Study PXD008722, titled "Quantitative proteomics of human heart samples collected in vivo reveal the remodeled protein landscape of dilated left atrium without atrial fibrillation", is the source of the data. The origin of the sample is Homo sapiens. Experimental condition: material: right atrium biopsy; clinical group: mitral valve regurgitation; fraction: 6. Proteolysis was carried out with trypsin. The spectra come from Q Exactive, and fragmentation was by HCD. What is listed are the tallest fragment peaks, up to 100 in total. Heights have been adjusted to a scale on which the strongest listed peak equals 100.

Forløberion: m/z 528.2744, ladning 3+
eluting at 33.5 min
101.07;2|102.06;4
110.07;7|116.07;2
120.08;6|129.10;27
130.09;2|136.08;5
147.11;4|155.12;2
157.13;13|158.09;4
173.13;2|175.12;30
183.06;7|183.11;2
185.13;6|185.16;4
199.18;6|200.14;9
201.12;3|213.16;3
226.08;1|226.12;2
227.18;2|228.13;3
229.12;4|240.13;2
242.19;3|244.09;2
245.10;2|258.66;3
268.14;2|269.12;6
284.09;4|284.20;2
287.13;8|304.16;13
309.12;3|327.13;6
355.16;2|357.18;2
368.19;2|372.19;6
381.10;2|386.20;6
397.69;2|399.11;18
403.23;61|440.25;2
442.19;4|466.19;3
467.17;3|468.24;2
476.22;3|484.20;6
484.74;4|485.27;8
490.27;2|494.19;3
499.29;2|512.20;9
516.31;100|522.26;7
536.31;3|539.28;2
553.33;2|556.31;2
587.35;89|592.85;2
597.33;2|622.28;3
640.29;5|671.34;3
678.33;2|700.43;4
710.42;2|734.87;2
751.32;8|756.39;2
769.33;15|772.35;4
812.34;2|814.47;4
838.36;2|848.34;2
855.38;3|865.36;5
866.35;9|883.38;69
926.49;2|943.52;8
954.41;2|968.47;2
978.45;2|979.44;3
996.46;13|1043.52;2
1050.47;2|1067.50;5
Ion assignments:
| m/z | ion |
|---|---|
| 175.12 | y1 |
| 304.16 | y2 |
| 403.23 | y3 |
| 516.31 | y4 |
| 258.66 | y4^2+ |
| 587.35 | y5 |
| 700.43 | y6 |
| 814.47 | y7 |
| 943.52 | y8 |
| 536.31 | y9^2+ |
| 592.85 | y10^2+ |
| 756.39 | y13^2+ |
| 284.09 | b3 |
| 399.11 | b4 |
| 512.20 | b5 |
| 640.29 | b6 |
| 769.33 | b7 |
| 883.38 | b8 |
| 442.19 | b8^2+ |
| 996.46 | b9 |
| 1067.50 | b10 |
| 158.09 | y1-17 |
| 287.13 | y2-17 |
| 386.20 | y3-17 |
| 499.29 | y4-17 |
| 926.49 | y8-17 |
| 381.10 | b4-18 |
| 494.19 | b5-18 |
| 622.28 | b6-18 |
| 751.32 | b7-18 |
| 865.36 | b8-18 |
| 866.35 | b8-17 |
| 978.45 | b9-18 |
| 979.44 | b9-17 |
| 1050.47 | b10-17 |
| 484.20 | a5 |
| 855.38 | a8 |
| 968.47 | a9 |
| 522.26 | p-18^3+ |
| 157.13 | internal IA-28 |
| 185.13 | internal IA |
| 185.16 | internal IV-28 |
| 200.14 | internal NI-28 |
| 201.12 | internal DL-28 |
| 213.16 | internal IV |
| 226.08 | internal EN-18 |
| 228.13 | internal NI |
| 229.12 | internal DL |
| 242.19 | internal LK |
| 244.09 | internal EN |
| 284.20 | internal AIV |
| 357.18 | internal ENI |
| 372.19 | internal KEN |
| 485.27 | internal LKEN |
| 102.06 | imm E |
First choice: AN[Ammonia-loss]DDLKENIAIVER
Match probability: 70%
Next best: something else [30%]
Measured neutral mass: 1581.801 Da